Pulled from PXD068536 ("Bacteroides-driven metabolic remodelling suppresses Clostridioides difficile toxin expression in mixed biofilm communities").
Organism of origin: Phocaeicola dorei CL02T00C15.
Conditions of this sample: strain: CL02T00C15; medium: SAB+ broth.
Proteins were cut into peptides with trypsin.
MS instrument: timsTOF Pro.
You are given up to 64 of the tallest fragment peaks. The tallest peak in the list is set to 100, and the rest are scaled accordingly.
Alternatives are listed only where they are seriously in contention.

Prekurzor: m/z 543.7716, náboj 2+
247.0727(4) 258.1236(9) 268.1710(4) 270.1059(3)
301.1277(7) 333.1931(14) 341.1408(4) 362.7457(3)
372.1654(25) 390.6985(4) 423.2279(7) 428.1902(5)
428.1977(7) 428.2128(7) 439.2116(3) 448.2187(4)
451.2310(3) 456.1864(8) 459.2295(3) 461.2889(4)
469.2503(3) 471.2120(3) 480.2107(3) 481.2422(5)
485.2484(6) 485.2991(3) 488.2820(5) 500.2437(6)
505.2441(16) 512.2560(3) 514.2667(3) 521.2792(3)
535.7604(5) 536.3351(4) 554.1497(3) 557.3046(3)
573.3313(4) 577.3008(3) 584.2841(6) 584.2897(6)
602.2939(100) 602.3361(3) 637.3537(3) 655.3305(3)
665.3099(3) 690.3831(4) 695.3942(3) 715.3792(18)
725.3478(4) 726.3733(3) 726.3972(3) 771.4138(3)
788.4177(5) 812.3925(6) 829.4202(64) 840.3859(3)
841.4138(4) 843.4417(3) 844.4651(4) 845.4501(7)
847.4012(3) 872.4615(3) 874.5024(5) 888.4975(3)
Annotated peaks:
- y2, 333.1931
- y3, 448.2187
- y4, 505.2441
- y5, 602.2939
- y6, 715.3792
- y7, 829.4202
- b2, 258.1236
- b3, 372.1654
- b4, 485.2484
- y5-H2O, 584.2841
- y7-NH3, 812.3925
- int PGD, 270.1059
- int WN, 301.1277
- int PGDW, 456.1864
Best candidate: AWNLPGDWK (0.99)
Chemical formula: C52H71N13O13 | Precursor error: -0.7 ppm | Matched intensity: 60% | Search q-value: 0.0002 | Neutral mass: 1085.529 Da | Residues whose order the peaks leave open: A1-W2, W8-K9